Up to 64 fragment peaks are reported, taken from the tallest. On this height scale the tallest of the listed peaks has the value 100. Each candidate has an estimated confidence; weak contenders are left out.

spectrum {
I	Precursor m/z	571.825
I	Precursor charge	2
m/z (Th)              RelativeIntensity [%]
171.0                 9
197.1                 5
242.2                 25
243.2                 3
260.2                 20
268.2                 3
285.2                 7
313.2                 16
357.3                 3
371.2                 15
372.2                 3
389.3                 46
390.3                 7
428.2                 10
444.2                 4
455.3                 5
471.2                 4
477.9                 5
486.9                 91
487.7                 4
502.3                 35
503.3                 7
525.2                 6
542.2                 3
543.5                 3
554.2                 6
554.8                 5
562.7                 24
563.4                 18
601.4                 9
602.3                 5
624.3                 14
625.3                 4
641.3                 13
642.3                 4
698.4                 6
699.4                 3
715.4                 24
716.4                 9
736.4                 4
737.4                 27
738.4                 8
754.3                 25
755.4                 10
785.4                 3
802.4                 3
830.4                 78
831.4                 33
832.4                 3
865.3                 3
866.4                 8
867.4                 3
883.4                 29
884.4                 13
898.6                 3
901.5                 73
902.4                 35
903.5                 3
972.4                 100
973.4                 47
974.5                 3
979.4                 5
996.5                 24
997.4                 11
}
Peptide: GLAADNVLELK
Probability correct: 0.99
Alternative assignments: none close
Modifications: none; Bond coverage: 10 of 10; Taxon: Ceratopteris richardii
What each peak is: b2 at 171.0 | b3 at 242.2 | y2 at 260.2 | a4 at 285.2 | b4 at 313.2 | y3-H2O at 371.2 | y3 at 389.3 | y3 13C at 390.3 | b5 at 428.2 | y9^2 at 486.9 | y4 at 502.3 | y4 13C at 503.3 | b6-NH3 at 525.2 | b6 at 542.2 | y10^2 at 543.5 | p-H2O^2 at 562.7 | y5 at 601.4 | b7-NH3 at 624.3 | b7-NH3 13C at 625.3 | b7 at 641.3 | b7 13C at 642.3 | y6-NH3 at 698.4 | y6-NH3 13C at 699.4 | y6 at 715.4 | y6 13C at 716.4 | b8-H2O at 736.4 | b8-NH3 at 737.4 | b8-NH3 13C at 738.4 | b8 at 754.3 | b8 13C at 755.4 | y7 at 830.4 | y7 13C at 831.4 | b9-H2O at 865.3 | b9-NH3 at 866.4 | b9-NH3 13C at 867.4 | b9 at 883.4 | y8 at 901.5 | y8 13C at 902.4 | y9 at 972.4 | y9 13C at 973.4 | b10-NH3 at 979.4 | b10 at 996.5 | b10 13C at 997.4

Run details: The analysed material came from Ceratopteris richardii. Sample conditions: run type: fraction series; material: frond extract; extract: native extract, size exclusion chromatography. Digestion: trypsin. Spectra were acquired on Orbitrap Fusion. Fragment tolerance: 0.5 m/z.